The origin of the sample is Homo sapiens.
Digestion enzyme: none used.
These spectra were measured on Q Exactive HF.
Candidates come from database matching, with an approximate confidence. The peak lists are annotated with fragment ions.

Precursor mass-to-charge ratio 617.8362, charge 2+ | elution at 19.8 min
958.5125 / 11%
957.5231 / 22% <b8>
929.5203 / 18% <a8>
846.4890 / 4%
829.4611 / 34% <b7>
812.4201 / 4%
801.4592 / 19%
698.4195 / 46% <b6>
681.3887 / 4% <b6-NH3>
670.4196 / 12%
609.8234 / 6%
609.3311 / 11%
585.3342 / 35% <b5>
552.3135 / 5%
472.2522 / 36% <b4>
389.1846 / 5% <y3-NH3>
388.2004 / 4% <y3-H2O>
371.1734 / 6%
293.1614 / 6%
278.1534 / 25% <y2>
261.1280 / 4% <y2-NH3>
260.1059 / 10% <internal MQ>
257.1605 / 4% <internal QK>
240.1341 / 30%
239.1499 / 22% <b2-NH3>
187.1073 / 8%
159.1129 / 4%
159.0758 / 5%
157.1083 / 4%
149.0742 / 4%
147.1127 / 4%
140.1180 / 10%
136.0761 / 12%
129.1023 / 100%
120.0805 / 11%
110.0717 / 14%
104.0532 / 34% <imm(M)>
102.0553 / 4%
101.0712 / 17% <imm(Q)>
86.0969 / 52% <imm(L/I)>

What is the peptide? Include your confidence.
RVTDIIMQKM
How sure: 99%
Could also be: n/a

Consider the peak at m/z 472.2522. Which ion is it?
The ion observed at m/z 472.2522 is b4. It represents the first 4 residues (RVTD), charge 1+.

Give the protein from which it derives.
Kinesin-like protein KIF21A (KIF21A, Q7Z4S6), residues 929 to 938.

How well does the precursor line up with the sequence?
Theoretical m/z 617.8360; mass error +0.4 ppm.

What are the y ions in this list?
y2.